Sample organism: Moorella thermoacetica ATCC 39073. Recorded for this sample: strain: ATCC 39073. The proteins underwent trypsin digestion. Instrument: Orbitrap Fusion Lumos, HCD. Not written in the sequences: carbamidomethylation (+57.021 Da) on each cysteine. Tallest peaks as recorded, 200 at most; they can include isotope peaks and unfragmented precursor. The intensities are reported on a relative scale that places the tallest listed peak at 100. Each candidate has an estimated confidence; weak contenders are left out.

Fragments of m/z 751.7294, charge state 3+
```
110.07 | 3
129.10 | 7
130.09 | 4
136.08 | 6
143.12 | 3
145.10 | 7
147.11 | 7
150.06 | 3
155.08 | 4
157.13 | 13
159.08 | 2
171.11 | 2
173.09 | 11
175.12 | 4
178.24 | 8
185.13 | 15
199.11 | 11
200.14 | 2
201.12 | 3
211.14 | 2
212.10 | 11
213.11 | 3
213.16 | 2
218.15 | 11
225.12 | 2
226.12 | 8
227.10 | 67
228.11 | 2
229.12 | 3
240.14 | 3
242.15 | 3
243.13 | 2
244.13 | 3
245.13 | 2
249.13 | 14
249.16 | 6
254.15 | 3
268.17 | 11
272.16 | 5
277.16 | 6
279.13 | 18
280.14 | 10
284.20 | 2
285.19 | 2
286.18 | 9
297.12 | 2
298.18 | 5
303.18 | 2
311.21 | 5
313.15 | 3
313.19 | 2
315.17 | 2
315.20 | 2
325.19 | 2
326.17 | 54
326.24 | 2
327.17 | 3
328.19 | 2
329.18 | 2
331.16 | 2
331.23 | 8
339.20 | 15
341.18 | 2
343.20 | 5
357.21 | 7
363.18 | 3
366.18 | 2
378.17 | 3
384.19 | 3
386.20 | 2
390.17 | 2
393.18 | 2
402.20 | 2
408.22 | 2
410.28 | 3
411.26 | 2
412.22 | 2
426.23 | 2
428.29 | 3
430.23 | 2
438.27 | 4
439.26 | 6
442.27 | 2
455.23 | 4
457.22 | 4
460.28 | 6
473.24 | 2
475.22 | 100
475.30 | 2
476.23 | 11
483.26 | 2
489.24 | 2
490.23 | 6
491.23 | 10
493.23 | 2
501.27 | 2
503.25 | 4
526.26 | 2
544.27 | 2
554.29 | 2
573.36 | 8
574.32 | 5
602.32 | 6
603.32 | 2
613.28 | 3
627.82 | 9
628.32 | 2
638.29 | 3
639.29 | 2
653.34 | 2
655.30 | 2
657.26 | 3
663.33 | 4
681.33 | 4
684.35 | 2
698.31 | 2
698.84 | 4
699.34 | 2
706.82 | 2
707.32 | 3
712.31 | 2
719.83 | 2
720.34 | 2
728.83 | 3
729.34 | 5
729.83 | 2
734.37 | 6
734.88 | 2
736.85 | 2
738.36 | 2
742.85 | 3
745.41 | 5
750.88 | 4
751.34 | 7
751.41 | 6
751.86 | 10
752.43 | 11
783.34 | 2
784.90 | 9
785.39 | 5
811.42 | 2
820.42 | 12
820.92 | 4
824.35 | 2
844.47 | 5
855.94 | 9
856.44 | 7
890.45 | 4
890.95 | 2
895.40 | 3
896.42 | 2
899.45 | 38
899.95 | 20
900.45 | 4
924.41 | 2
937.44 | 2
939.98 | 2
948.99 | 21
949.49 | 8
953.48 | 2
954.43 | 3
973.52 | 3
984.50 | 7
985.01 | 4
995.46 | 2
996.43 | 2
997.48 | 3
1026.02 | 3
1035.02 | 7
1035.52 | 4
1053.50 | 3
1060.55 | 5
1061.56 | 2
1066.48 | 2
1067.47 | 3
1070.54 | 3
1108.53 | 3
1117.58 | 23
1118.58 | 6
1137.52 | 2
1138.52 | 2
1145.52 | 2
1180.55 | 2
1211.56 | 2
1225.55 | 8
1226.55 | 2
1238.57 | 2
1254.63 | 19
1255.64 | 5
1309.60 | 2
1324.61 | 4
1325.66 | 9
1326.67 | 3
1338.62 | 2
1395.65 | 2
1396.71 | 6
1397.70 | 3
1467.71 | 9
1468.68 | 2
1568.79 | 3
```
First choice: LATAVSAATAAAHGSEVGDIELAK - very strong, 99%
Mass error: +0.7 ppm | Bonds covered: 22 of 23 | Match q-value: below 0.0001
Matched peaks: 147.11 y1 | 218.15 y2 | 331.23 y3 | 460.28 y4 | 573.36 y5 | 745.41 y7 | 844.47 y8 | 973.52 y9 | 1060.55 y10 | 1117.58 y11 | 1254.63 y12 | 627.82 y12^2+ | 1325.66 y13 | 663.33 y13^2+ | 1396.71 y14 | 734.37 y15^2+ | 1568.79 y16 | 784.90 y16^2+ | 820.42 y17^2+ | 855.94 y18^2+ | 899.45 y19^2+ | 948.99 y20^2+ | 984.50 y21^2+ | 1035.02 y22^2+ | 1070.54 y23^2+ | 185.13 b2 | 286.18 b3 | 357.21 b4 | 129.10 y1-H2O | 130.09 y1-NH3 | 200.14 y2-H2O | 201.12 y2-NH3 | 442.27 y4-H2O | 811.42 y17-H2O^2+ | 890.45 y19-H2O^2+ | 939.98 y20-H2O^2+ | 1026.02 y22-H2O^2+ | 268.17 b3-H2O | 339.20 b4-H2O | 438.27 b5-H2O | 157.13 a2 | 226.12 internal-ATA-H2O | 244.13 internal-ATA | 254.15 internal-TAV-H2O | 272.16 internal-TAV | 315.17 internal-AATA | 329.18 internal-AVSA | 331.16 internal-SAAT | 343.20 internal-ATAV | 110.07 immonium H | 628.32 y12^2+ 13C | 820.92 y17^2+ 13C | 856.44 y18^2+ 13C | 890.95 y19-H2O^2+ 13C | 899.95 y19^2+ 13C | 900.45 y19^2+ 13C2 | 949.49 y20^2+ 13C | 985.01 y21^2+ 13C | 1035.52 y22^2+ 13C | 1061.56 y10 13C | 1118.58 y11 13C | 1255.64 y12 13C | 1326.67 y13 13C | 1397.70 y14 13C